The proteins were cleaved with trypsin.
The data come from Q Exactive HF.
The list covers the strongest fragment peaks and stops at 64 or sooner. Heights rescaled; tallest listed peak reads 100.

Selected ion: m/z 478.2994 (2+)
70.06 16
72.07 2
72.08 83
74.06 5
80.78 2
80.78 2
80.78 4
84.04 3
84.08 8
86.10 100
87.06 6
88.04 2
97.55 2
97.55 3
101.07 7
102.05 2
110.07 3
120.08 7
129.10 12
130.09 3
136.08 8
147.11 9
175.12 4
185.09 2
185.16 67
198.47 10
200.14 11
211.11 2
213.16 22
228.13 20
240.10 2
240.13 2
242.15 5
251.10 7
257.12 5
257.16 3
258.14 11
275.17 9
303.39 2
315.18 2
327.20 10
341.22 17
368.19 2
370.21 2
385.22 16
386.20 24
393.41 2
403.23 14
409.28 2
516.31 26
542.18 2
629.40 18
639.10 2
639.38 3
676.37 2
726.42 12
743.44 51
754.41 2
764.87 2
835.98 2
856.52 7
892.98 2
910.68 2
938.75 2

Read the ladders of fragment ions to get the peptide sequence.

Neutral mass 954.584 Da (precursor m/z 478.2994, 2+).

y ladder as read from the C-terminus, with water plus a proton (19.018) as the base:
y1 147.11: +128.09 = K
y2 275.17: +128.06 = Q
y3 403.23: +128.06 = Q
y4 516.31: +113.08 = L/I
y5 629.40: +113.09 = L/I
y6 743.44: +114.04 = N
y7 856.52: +113.08 = L/I
Remaining mass between the last y ion and MH+: 99.07 = V

Start at 1.007 (a proton) and follow the b series from the N-terminus:
b2 213.16: +212.15 = a gap that may be L/I + V (this step gives no order)
b3 327.20: +114.04 = N

The match is the peptide VLNLIQQK. Its calculated mass is 954.586 Da. Telling L from I takes more than these masses.

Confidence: 0.99
Fragment ions: 72.08 is imm V | 84.04 is imm Q-NH3 | 84.08 is imm K-NH3 | 86.10 is imm L/I | 87.06 is imm N | 101.07 is imm Q | 129.10 is y1-H2O | 130.09 is y1-NH3 | 147.11 is y1 | 185.16 is a2 | 200.14 is int LN-CO | 213.16 is b2 | 228.13 is int LN | 242.15 is int IQ | 257.12 is int QQ | 257.16 is y2-H2O | 258.14 is y2-NH3 | 275.17 is y2 | 327.20 is b3 | 341.22 is int LNL | 370.21 is int IQQ | 385.22 is y3-H2O | 386.20 is y3-NH3 | 403.23 is y3 | 516.31 is y4 | 629.40 is y5 | 726.42 is y6-NH3 | 743.44 is y6 | 856.52 is y7